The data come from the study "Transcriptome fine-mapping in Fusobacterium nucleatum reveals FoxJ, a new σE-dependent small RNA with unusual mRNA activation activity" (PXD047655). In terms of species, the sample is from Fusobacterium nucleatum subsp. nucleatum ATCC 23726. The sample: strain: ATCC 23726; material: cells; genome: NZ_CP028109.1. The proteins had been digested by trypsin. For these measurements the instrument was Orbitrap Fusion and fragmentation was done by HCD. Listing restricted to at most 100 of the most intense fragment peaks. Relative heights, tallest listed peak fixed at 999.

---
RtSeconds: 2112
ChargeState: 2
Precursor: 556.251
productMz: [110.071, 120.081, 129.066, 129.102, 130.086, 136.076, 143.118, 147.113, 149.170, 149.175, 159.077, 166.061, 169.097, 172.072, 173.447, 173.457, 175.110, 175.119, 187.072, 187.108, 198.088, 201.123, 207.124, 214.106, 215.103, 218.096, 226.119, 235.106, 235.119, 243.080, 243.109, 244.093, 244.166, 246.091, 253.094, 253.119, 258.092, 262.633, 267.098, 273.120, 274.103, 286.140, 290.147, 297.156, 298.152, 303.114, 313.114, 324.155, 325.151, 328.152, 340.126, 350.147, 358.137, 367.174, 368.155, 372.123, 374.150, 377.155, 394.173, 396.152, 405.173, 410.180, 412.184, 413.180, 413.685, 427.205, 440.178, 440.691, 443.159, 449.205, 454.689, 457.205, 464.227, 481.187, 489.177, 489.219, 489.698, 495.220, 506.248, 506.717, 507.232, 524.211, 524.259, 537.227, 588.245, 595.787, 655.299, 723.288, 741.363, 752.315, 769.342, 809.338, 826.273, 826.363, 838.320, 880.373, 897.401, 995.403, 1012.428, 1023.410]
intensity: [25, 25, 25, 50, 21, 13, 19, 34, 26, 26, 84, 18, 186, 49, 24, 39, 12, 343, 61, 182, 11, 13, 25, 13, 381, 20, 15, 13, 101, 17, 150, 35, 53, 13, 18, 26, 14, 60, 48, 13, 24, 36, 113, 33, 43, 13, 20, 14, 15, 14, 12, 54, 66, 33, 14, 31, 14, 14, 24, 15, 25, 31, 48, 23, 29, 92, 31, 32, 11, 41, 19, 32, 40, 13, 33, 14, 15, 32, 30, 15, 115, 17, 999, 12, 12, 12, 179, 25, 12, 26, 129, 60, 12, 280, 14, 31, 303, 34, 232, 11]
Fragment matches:
y_1 +R: 175.119
y_2 +D: 290.147
y_3 +H: 427.205
y_4 +P: 524.259
y_5 +M: 655.299
y_5^2+: 328.152
y_6 +N: 769.342
y_7 +G: 826.363
y_7^2+: 413.685
y_8 +A: 897.401
y_8^2+: 449.205
y_9 +D: 1012.428
y_9^2+: 506.717
b_2 +VD: 215.103
b_3 +A: 286.140
b_5 +GN: 457.205
b_6 +M: 588.245
y_2-NH3: 273.120
y_3-NH3: 410.180
y_4-H2O: 506.248
y_4-NH3: 507.232
y_6-NH3: 752.315
y_7-NH3: 809.338
y_7-NH3^2+: 405.173
y_8-NH3: 880.373
y_8-NH3^2+: 440.691
y_9-NH3: 995.403
b_4-H2O: 325.151
b_5-NH3: 440.178
a_2: 187.108
internal AG: 129.066
internal DA-CO: 159.077
internal GN: 172.072
internal DA: 187.072
internal PH-CO: 207.124
internal NM-CO: 218.096
internal PH: 235.119
internal AGN: 243.109
internal DAG: 244.093
internal NM: 246.091
internal HD: 253.094
internal GNM: 303.114
internal PHD: 350.147
internal DAGN: 358.137
internal AGNM: 374.150
internal MPHD: 481.187
Imm-H: 110.071
Best match: VDAGNMPHDR (high, 99%)
Mods: none; Chemical formula: C44H70N16O16S; Calculated monoisotopic mass: 1110.4876 Da; Share of listed intensity explained: 77%; Backbone bonds with an ion: 9 of 9; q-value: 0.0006; Protein: Electron transfer flavoprotein FAD-binding domain protein (etfA, D5RDU7); Protein positions: 306-315; Protein's organism: Fusobacterium nucleatum; Order not fixed by the main ion series: none